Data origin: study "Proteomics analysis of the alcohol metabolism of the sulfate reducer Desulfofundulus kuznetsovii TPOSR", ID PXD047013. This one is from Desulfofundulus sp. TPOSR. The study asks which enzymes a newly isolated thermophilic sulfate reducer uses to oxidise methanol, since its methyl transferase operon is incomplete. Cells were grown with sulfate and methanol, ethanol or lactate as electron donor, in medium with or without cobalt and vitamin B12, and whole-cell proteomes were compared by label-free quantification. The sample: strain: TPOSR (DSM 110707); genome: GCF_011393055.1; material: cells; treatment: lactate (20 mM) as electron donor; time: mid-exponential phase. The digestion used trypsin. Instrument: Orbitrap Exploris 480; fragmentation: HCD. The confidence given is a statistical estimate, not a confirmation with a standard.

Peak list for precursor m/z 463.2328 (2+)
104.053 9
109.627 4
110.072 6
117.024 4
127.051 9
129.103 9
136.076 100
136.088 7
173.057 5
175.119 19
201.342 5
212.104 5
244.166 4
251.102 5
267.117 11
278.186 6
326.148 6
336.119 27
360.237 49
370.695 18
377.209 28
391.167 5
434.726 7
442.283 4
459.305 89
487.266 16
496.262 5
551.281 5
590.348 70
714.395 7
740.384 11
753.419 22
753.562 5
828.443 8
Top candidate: GDYMVGKR
Confidence in the match: very strong, 99%
Other candidates: none close
PTMs: none; Molecular formula: C39H64N12O12S; Theoretical neutral mass: 924.4487 Da; Precursor error: +2.5 ppm; Explained intensity: 73%; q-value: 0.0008; Precursor neutral mass: 924.451 Da; Termini: one end was not made by the enzyme; Order not fixed by the main ion series: G6-K7
Ion assignments:
y1	175.119
y3	360.237
y4	459.305
y5	590.348
y6	753.419
y6++	377.209
y7++	434.726
b2	173.057
b3	336.119
y4-NH3	442.283
M immonium	104.053
Y immonium	136.076